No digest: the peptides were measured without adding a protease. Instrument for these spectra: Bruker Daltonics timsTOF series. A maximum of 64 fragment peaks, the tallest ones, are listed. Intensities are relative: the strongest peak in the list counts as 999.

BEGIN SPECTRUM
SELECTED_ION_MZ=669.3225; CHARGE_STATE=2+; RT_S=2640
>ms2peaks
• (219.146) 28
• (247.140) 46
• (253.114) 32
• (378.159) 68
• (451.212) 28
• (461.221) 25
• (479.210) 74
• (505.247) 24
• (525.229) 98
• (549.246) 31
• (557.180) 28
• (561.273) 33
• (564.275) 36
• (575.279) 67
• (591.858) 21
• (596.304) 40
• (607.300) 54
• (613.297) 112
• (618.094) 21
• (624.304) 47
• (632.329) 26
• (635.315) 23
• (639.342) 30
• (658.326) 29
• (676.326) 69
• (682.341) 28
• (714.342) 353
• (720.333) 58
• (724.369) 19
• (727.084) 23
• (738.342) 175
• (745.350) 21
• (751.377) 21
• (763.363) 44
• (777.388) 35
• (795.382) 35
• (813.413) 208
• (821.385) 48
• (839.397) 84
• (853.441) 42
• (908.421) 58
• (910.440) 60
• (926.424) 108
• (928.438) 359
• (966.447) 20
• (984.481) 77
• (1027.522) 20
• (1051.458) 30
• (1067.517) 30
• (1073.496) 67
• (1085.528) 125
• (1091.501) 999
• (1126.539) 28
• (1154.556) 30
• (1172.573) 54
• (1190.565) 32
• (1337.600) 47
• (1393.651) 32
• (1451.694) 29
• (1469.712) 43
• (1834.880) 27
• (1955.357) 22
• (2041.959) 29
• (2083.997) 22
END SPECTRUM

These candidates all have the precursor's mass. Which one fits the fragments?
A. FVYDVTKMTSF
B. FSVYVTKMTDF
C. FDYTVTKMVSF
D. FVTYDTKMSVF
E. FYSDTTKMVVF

Option A, FVYDVTKMTSF. How many b and y ions does each candidate match? 14 for A, 3 for B, 4 for C, 5 for D and 4 for E.

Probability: 0.99
Annotation: y9 = 1091.501, y8 = 928.438, y6 = 714.342, y7 = 813.413, b9 = 1085.528, y5 = 613.297, b4 = 525.229, b8 = 984.481, int(YDVT) = 479.210, int(VYD) = 378.159, y9-H2O = 1073.496, y8-H2O = 910.440, b10 = 1172.573, b5 = 624.304, b2 = 247.140, b7 = 853.441, a5 = 596.304, y2 = 253.114, y10 = 1190.565, b10-H2O = 1154.556, b9-H2O = 1067.517, a2 = 219.146